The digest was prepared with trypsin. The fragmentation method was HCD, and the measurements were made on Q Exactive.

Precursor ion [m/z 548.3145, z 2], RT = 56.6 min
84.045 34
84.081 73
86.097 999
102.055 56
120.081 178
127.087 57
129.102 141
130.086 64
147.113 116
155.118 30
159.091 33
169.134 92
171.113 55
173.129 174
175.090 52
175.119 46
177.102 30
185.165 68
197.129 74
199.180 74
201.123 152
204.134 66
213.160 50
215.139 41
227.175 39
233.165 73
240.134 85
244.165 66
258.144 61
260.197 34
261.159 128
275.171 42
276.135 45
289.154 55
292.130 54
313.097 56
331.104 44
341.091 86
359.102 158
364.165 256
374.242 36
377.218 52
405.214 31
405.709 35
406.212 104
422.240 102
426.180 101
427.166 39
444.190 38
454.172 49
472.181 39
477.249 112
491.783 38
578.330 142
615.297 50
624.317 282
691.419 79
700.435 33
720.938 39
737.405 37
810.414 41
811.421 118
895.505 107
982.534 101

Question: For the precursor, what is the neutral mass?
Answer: Using (m/z − 1.00728) × 2, the mass is 1094.614 Da.

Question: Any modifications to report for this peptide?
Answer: The answer is no.

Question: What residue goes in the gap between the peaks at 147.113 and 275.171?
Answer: Peak-to-peak difference 128.058; matches glutamine (Q), residue mass 128.059.

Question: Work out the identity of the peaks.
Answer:
147.11 y1
275.17 y2
422.24 y3
578.33 y5
691.42 y6
895.51 y8
982.53 y9
201.12 b2
258.14 b3
405.21 b4
129.10 y1-H2O
130.09 y1-NH3
240.13 b3-H2O
173.13 a2
377.22 a4
171.11 int LG
233.17 int FL-CO
261.16 int FL
276.14 int FQ
292.13 int SGF
84.05 immonium Q-NH3
84.08 immonium K-NH3
86.10 immonium L/I
120.08 immonium F

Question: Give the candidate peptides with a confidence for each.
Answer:
1. LSGFLGVFQK	confident, 99%

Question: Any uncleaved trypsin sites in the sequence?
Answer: No missed sites.

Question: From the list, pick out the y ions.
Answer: y1, y2, y3, y5, y6, y8 and y9.

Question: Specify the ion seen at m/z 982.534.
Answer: m/z 982.534 is due to y9, that is, the last 9 residues (SGFLGVFQK), charge 1+.